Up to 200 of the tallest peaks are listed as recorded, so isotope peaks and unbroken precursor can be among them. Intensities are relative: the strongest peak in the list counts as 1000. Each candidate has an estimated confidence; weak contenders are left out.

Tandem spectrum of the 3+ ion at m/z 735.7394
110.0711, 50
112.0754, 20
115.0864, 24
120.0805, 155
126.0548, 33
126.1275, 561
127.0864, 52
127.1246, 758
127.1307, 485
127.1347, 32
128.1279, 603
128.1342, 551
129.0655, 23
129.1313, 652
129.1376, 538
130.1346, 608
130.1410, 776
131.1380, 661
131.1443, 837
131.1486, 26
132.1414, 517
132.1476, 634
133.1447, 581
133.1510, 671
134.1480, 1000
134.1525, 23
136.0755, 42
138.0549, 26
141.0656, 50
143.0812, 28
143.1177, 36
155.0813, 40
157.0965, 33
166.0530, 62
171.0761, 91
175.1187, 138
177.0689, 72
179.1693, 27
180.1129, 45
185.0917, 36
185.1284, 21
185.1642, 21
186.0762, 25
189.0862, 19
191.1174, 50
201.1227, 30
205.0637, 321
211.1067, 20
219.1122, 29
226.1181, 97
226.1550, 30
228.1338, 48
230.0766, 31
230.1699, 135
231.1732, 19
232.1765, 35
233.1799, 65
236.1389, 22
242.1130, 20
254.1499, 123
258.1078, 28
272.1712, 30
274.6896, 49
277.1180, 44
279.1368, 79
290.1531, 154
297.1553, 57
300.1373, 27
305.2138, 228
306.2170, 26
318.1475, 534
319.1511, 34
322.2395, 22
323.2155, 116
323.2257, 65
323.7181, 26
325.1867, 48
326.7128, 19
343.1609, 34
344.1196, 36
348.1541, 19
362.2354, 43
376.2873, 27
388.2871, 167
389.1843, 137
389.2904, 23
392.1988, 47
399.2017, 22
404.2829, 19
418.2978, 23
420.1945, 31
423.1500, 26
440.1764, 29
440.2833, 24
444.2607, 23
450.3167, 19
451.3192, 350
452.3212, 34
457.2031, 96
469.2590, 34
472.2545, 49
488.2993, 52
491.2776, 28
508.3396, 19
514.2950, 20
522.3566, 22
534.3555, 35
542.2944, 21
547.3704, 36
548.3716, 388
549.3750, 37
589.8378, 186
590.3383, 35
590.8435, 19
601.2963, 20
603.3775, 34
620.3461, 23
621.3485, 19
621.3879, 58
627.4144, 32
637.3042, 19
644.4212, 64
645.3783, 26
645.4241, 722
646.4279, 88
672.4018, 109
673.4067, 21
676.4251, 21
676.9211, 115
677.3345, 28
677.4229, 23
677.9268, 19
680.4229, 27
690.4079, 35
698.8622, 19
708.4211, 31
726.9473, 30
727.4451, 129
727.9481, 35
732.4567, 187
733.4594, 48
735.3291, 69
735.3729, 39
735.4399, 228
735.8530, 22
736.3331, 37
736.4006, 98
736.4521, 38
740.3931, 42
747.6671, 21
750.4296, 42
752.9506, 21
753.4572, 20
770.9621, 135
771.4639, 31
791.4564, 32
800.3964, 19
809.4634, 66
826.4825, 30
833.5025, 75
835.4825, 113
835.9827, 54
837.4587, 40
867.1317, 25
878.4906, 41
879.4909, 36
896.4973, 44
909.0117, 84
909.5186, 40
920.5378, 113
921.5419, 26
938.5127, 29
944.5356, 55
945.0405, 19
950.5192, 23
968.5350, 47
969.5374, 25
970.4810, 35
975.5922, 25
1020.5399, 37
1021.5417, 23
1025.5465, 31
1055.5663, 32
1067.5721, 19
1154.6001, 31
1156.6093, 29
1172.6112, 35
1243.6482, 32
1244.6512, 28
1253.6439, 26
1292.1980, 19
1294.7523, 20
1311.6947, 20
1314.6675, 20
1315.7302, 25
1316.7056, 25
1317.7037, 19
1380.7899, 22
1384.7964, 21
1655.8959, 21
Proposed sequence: M[Oxidation]GLAFESTK[TMTpro]STSPPK[TMTpro] 99%
Modified residues: oxidation on M1, a TMTpro tag on K9 and a TMTpro tag on K15
Molecular formula: C85[13C]14H163N19[15N]4O30S
Theoretical neutral mass: 2204.2008 Da
Precursor error: -2.0 ppm
Cleavages seen: 13 of 14
From protein: Apolipoprotein B-100 (APOB, P04114)
Organism: Homo sapiens
Observed mass: 2204.196 Da
Fragment ions:
451.32	y1 +K[TMTpro]
548.37	y2 +P
274.69	y2^2+
645.42	y3 +P
323.22	y3^2+
732.46	y4 +S
833.50	y5 +T
920.54	y6 +S
676.92	y7^2+ +K[TMTpro]
727.45	y8^2+ +T
770.96	y9^2+ +S
835.48	y10^2+ +E
909.01	y11^2+ +F
944.54	y12^2+ +A
205.06	b2 +M[Oxidation]G
318.15	b3 +L
389.18	b4 +A
627.41	y3-18
826.48	y10-18^2+
141.07	b2-64
254.15	b3-64
300.14	b3-18
325.19	b4-64
472.25	b5-64
601.30	b6-64
177.07	a2
290.15	a3
157.10	SP-28 internal
171.08	ST-18 internal
185.09	SP internal
185.13	LA internal
189.09	ST internal
191.12	AF-28 internal
219.11	AF internal
277.12	FE internal
348.15	AFE internal
534.36	TK[TMTpro] internal
603.38	STK[TMTpro]-18 internal
621.39	STK[TMTpro] internal
708.42	STK[TMTpro]S internal
750.43	ESTK[TMTpro] internal
120.08	Imm-F
305.21	tag ion
126.13	tag reporter
127.12	tag reporter
127.13	tag reporter
127.13	tag reporter
128.13	tag reporter
128.13	tag reporter
129.13	tag reporter
129.14	tag reporter
130.13	tag reporter
130.14	tag reporter
131.14	tag reporter
131.14	tag reporter
131.15	tag reporter
132.14	tag reporter
132.15	tag reporter
133.14	tag reporter
133.15	tag reporter
134.15	tag reporter
134.15	tag reporter
306.22	tag ion iso1
319.15	b3 iso1
323.72	y3^2+ iso1
452.32	y1 iso1
549.38	y2 iso1
646.43	y3 iso1
677.42	y7^2+ iso1
677.93	y7^2+ iso2
727.95	y8^2+ iso1
733.46	y4 iso1
771.46	y9^2+ iso1
835.98	y10^2+ iso1
909.52	y11^2+ iso1
921.54	y6 iso1
945.04	y12^2+ iso1

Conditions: Species: Homo sapiens. Digest: trypsin. Fragment spectra were generated by HCD and measured on Orbitrap Exploris 480.